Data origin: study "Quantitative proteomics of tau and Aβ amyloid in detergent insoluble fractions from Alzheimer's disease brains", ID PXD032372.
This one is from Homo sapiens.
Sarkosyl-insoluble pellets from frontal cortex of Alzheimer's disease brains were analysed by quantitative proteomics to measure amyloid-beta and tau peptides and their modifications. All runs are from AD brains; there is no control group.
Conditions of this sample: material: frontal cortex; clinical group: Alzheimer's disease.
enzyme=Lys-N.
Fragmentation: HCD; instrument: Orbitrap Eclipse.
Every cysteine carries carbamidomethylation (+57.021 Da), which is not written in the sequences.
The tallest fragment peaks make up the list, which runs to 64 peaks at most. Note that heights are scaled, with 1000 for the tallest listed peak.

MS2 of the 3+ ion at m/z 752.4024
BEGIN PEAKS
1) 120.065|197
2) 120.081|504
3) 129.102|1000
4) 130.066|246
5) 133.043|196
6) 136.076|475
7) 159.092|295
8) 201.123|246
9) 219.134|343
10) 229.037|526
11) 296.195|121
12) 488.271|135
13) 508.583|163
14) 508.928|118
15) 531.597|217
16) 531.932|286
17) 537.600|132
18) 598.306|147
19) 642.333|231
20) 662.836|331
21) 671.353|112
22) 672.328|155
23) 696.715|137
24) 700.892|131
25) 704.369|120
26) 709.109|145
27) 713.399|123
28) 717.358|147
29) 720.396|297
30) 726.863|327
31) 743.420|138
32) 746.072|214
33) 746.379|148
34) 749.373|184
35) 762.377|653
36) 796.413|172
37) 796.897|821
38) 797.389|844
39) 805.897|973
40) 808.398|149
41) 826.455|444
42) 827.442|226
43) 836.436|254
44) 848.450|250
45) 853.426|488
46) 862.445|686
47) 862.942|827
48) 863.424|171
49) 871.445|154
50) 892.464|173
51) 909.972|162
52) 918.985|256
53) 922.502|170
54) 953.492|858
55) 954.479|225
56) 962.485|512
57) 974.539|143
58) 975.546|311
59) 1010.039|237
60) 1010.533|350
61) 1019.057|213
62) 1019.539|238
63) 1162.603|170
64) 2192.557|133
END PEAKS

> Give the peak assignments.
y1 120.07
y2-H2O 201.12
y2 219.13
b11++ 598.31
b5 642.33
b12++ 662.84
b13++ 726.86
b14++ 762.38
b15-H2O++ 796.90
b15-NH3++ 797.39
b15++ 805.90
b7 826.46
b16-H2O++ 853.43
b16++ 862.45
b16++ M+1 862.94
b17-H2O++ 909.97
b17++ 918.99
b18-H2O++ 953.49
b18++ 962.49
b19-H2O++ 1010.04
b19-NH3++ 1010.53
b19++ 1019.06
b9-H2O 1019.54

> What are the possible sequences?
KRNQDLAPNSAEQASILSLVT
Confidence: high

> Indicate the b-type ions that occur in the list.
b5, b7, b11, b12, b13, b14, b15, b16, b17, b18 and b19.

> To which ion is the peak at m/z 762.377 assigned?
The ion b14++ gives the peak at m/z 762.377; it corresponds to the first 14 residues (KRNQDLAPNSAEQA), charge 2+.